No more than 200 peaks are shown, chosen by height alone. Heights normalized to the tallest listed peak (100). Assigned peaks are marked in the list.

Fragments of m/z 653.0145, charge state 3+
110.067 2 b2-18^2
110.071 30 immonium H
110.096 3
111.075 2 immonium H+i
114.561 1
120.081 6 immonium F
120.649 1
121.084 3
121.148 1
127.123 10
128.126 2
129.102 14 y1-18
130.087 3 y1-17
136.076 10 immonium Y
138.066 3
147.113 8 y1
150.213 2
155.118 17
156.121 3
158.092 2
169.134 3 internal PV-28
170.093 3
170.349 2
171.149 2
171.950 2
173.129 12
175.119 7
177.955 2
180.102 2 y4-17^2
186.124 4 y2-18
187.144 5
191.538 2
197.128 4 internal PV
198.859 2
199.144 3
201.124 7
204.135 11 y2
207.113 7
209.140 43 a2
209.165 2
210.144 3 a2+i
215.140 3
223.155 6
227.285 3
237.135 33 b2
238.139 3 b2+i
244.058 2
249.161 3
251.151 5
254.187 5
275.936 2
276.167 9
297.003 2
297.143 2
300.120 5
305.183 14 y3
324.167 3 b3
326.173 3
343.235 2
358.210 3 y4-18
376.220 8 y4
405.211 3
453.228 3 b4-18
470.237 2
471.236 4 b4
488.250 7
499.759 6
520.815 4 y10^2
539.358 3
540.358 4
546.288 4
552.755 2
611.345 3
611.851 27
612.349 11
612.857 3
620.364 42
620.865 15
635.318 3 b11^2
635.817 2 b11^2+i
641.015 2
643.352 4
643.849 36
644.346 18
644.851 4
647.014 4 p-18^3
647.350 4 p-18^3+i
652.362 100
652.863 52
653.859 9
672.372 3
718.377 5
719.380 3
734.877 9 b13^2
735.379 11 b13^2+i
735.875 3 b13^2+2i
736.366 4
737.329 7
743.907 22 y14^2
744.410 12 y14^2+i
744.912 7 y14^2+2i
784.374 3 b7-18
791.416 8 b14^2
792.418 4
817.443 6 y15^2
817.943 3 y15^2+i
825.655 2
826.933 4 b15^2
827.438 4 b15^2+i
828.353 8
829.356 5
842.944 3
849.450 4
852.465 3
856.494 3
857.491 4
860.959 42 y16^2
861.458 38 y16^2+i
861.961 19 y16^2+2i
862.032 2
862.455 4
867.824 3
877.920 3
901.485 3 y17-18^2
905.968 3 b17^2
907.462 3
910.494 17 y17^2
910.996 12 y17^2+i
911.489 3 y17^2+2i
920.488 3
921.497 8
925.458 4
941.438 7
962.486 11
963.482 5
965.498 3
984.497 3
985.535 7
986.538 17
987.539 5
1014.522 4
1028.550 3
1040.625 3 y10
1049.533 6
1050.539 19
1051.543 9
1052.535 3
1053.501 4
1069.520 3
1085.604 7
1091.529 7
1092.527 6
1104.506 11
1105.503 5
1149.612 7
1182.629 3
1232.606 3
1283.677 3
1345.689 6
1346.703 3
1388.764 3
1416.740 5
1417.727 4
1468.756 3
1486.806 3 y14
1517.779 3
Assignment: HVSFPYADRPVAQIATGK (0.99)
PTMs: none; Molecular formula: C89H137N25O25; Monoisotopic mass: 1956.0217 Da; Precursor mass error: -0.0 ppm; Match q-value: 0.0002; Measured neutral mass: 1956.022 Da; Specificity: one end was not made by the enzyme

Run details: The sample is from Prevotella intermedia ATCC 25611 = DSM 20706. Peptides were generated by digestion with trypsin. The experiment used Orbitrap Fusion Lumos as its mass spectrometer.